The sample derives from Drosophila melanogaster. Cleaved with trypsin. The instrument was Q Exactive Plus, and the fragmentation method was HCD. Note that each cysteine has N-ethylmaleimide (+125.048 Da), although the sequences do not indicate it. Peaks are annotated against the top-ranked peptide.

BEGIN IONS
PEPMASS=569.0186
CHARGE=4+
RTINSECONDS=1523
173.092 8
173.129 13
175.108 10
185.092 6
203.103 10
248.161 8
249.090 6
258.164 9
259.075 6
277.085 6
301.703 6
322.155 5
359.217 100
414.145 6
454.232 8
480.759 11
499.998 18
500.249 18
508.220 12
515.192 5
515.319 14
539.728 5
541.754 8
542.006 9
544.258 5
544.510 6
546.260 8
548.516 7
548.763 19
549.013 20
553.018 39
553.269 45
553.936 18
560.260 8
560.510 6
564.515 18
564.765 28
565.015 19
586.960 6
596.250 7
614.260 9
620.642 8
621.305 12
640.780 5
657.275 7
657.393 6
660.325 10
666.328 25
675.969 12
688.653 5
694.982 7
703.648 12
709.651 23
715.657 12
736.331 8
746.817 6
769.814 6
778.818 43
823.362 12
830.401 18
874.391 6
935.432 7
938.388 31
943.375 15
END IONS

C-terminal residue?
That is lysine (K).

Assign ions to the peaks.
y2 +TK 248.161
y5(2+) +RVV 301.703
y6(2+) +D 359.217
y8(2+) +QD 480.759
y11(3+) +RED 454.232
y14(2+) +PSD 830.401
y14(3+) 553.936
y15(3+) +V 586.960
y16(3+) +T 620.642
y17(3+) +H 666.328
y17(4+) 499.998
b2 +M(ox)E 277.085
b3 +H 414.145
b4 +T 515.192
b5 +V 614.260
b11(2+) 657.275
b13(2+) +QD 778.818
b17(3+) 675.969
b18(3+) +T 709.651
b2-H2O 259.075
b5-H2O 596.250
b13-H2O(2+) 769.814
a2 249.090
parent-CH4SO(4+) 553.018
parent-H2O(4+) 564.515
parent-NH3(4+) 564.765
PS internal 185.092
y17(4+) M+1 500.249
parent-CH4SO(4+) M+1 553.269
parent-NH3(4+) M+1 565.015

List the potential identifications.
M(ox)EHTVPSDREDQDDRVVTK, 99%